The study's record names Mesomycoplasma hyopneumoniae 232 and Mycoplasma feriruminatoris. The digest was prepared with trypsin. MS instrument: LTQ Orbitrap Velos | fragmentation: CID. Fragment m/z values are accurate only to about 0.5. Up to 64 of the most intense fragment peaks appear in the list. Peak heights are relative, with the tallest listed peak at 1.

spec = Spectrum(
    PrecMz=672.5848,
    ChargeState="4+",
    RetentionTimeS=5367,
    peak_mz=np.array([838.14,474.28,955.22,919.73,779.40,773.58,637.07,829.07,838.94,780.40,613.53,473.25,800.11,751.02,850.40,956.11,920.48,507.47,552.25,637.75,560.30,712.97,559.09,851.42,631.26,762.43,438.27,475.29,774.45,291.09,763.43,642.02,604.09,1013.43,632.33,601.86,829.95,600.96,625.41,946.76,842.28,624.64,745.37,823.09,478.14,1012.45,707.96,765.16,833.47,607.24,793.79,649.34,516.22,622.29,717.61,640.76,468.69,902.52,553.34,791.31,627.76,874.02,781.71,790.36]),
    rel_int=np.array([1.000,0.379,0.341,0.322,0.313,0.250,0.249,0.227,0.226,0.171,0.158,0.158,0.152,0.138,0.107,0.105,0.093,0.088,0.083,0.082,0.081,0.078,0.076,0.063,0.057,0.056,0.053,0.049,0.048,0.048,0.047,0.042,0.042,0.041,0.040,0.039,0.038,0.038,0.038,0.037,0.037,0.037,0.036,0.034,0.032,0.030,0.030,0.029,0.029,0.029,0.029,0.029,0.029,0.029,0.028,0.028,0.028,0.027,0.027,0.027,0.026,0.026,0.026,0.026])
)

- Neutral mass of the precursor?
  The neutral mass is 2686.310 Da, from (m/z − 1.00728) × 4.

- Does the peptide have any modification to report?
  No, none.

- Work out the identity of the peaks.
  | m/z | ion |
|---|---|
| 291.09 | y3 |
| 438.27 | y4 |
| 507.47 | y9^2 |
| 552.25 | y5 |
| 553.34 | y5 isotope |
| 613.53 | b15^3 |
| 637.07 | b16^3 |
| 751.02 | b19^3 |
| 773.58 | b13^2 |
| 779.40 | y7 |
| 780.40 | y7 isotope |
| 800.11 | b20^3 |
| 829.07 | b14-H2O^2 or b21^3 |
| 838.14 | b14^2 |
| 850.40 | y8 |
| 851.42 | y8 isotope |
| 919.73 | b15^2 |
| 955.22 | b16^2 |
| 1013.43 | y9 |

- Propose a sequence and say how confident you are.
  1) IKNDYYHQSVSPLEYALNNFSGK, confident, 99%